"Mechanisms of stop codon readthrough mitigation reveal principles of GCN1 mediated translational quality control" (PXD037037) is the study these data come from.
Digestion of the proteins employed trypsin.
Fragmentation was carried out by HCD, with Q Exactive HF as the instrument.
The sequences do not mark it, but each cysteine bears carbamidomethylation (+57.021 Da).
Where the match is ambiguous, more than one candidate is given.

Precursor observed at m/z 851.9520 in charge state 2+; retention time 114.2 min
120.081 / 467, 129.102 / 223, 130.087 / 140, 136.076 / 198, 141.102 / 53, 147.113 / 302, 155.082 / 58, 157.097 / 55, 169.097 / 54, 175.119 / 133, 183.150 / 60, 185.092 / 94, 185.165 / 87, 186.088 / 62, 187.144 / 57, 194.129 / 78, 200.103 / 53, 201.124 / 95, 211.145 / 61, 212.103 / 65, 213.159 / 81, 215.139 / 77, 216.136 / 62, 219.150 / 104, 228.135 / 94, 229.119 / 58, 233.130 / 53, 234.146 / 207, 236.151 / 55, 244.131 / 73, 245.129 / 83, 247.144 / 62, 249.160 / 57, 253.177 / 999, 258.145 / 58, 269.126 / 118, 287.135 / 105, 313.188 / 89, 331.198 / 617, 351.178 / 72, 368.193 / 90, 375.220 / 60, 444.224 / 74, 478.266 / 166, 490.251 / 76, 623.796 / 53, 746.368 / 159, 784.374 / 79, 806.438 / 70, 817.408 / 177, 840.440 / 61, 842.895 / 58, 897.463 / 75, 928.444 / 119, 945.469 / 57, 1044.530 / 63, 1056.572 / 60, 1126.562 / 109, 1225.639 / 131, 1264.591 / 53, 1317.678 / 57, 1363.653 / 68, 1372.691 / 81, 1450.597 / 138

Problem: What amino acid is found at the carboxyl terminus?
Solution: Lysine (K).

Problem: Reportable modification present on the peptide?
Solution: No modifications to list.

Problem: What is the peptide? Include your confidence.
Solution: GGATVFNHLGTAVFPSK
Confidence in the match: near certain, 99%

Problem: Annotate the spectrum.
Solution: {"120.08": "immonium F", "129.10": "y1-H2O", "130.09": "y1-NH3", "147.11": "y1", "157.10": "int(PS-CO)", "185.09": "int(PS)", "186.09": "b3", "201.12": "int(TV)", "216.14": "y2-H2O", "219.15": "int(VF-CO)", "234.15": "y2", "245.13": "int(FP)", "247.14": "int(VF)", "269.13": "b4-H2O", "287.14": "b4", "313.19": "y3-H2O", "331.20": "y3", "368.19": "b5-H2O", "478.27": "y4", "784.37": "b8", "806.44": "y8", "897.46": "b9", "1056.57": "y10", "1126.56": "b12", "1225.64": "b13", "1317.68": "y12", "1372.69": "b14"}